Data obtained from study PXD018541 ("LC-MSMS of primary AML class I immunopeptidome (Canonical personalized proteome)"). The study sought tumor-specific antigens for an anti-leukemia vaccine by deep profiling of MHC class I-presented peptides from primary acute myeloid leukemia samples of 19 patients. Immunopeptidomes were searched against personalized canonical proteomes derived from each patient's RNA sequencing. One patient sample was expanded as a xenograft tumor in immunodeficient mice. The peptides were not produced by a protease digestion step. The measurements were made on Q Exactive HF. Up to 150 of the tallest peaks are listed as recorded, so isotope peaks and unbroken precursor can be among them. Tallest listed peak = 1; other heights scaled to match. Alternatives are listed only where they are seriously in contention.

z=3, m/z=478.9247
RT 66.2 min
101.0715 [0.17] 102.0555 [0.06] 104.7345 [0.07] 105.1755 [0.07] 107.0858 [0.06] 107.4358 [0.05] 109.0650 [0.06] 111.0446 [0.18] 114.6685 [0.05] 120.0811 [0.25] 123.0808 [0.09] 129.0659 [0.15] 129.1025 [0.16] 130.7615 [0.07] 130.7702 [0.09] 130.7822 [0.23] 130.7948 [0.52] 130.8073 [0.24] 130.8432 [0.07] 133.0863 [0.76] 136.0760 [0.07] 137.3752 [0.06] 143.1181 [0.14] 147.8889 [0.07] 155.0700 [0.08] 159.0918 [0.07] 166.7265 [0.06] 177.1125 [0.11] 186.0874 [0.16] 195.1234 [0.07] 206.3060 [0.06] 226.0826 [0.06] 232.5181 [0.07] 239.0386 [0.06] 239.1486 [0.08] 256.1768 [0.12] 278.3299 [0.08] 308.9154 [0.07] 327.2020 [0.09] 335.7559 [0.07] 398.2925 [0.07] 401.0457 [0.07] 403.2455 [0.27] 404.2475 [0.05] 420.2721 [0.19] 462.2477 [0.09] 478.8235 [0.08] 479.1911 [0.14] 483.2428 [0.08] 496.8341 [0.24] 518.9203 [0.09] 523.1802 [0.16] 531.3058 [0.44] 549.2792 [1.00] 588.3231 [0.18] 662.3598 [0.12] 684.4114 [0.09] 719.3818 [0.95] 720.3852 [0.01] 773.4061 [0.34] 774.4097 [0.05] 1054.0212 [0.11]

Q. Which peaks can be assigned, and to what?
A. y(3) +TRW = 462.2477; y(4) +S = 549.2792; y(5) +L = 662.3598; y(6) +G = 719.3818; b(2) +RV = 256.1768; b(3) +F = 403.2455; b(4) +Q = 531.3058; b(5) +G = 588.3231; b(7) +QG = 773.4061; b(2)-NH3 = 239.1486; b(2)-NH3++ = 120.0811; int(QG) = 186.0874; imm(Q) = 101.0715; imm(W) = 159.0918; b(3) iso1 = 404.2475; y(6) iso1 = 720.3852; b(7) iso1 = 774.4097

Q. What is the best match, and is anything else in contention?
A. RVFQGQGLSTRW
Confidence: 99%

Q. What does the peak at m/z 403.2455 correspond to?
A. m/z 403.2455 represents b(3), namely the first 3 residues (RVF), charge 1+.